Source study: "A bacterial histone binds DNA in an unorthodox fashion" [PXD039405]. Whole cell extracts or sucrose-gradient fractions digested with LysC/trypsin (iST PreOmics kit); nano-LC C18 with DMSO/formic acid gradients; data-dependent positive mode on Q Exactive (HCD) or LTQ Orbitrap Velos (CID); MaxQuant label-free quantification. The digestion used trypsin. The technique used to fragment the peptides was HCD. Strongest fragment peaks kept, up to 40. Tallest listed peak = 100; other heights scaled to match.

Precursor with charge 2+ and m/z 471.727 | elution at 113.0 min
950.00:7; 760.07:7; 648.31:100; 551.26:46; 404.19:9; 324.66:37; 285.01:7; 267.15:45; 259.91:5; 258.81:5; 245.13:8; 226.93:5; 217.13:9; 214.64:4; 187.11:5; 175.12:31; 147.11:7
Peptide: FFPFNDR
How sure: 0.98
Runners-up: nothing close
Backbone bonds with an ion: 4 of 6 | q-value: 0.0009 | Neutral mass: 941.439 Da | Stretches of unproven order: N5-D6
Peak assignments: y1 = 175.12 | y3 = 404.19 | y4 = 551.26 | y5 = 648.31 | y5^2 = 324.66 | a2 = 267.15 | int(FP-CO) = 217.13 | int(FP) = 245.13